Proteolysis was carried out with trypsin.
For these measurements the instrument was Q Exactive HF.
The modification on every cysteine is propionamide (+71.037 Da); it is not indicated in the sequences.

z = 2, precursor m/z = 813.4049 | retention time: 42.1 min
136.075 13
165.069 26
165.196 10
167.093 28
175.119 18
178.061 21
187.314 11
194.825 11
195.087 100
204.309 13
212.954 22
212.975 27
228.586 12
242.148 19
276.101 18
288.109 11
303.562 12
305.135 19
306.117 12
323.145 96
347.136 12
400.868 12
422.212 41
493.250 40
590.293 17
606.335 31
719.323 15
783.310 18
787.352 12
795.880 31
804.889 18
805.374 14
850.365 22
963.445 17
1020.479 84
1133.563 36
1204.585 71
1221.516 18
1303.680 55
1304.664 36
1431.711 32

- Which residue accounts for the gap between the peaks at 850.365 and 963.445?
  It works out to 113.080, which fits leucine or isoleucine (L/I) (residue mass 113.084).

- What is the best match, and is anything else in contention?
  GHQVALGLMESEQAR
Conf.: 0.99
Could also be: -

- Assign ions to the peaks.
  a2 167.093, y1 175.119, b2 195.087, int ALG 242.148, b3-H2O 305.135, b3-NH3 306.117, b3 323.145, b4 422.212, b5 493.250, y5 590.293, b6 606.335, y6 719.323, precursor-NH3^2 804.889, y7 850.365, y8 963.445, y9 1020.479, y10 1133.563, y11 1204.585, y12 1303.680, y13 1431.711